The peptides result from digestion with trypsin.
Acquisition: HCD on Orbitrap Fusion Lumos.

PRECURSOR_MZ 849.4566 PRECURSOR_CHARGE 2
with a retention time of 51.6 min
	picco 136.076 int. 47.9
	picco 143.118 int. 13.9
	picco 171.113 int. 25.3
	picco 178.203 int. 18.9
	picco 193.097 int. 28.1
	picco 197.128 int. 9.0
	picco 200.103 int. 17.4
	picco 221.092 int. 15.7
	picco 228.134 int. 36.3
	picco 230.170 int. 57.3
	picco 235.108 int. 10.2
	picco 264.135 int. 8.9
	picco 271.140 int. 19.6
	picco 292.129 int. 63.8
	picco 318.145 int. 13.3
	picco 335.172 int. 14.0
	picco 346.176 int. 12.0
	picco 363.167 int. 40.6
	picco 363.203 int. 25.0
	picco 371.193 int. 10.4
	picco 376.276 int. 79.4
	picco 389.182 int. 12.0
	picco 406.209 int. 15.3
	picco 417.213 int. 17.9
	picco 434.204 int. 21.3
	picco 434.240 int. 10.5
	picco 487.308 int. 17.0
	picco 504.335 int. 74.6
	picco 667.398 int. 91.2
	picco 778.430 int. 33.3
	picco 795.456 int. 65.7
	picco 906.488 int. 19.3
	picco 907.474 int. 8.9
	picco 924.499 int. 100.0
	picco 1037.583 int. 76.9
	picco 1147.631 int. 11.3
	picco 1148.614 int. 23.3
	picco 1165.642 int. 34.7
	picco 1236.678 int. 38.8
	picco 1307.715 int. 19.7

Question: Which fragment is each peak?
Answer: 136.076 -> imm. Y; 143.118 -> a2; 171.113 -> b2; 193.097 -> int. GY-CO; 200.103 -> int. AQ; 221.092 -> int. GY; 228.134 -> b3; 230.170 -> intact tag; 235.108 -> int. YA; 264.135 -> int. QY-CO; 271.140 -> int. AAQ; 292.129 -> int. QY; 363.167 -> int. AGYA; 371.193 -> int. QLE; 376.276 -> y1; 434.204 -> int. YAAQ; 487.308 -> y2-NH3; 504.335 -> y2; 667.398 -> y3; 778.430 -> y4-NH3; 795.456 -> y4; 906.488 -> y5-H2O; 907.474 -> y5-NH3; 924.499 -> y5; 1037.583 -> y6; 1147.631 -> y7-H2O; 1148.614 -> y7-NH3; 1165.642 -> y7; 1236.678 -> y8; 1307.715 -> y9

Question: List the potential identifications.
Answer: VAGYAAQLEQYQK[+229.1629]
ID confidence: 0.99

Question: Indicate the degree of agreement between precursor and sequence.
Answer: The calculated m/z is 849.4566, so the error is 0.0 ppm.

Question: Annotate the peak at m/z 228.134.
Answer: m/z 228.134 is b3: the first 3 residues (VAG), charge 1+.

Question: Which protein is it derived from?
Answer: Alpha-soluble NSF attachment protein (Napa, Q9DB05), residues 168 to 180.

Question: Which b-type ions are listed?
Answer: b2 and b3.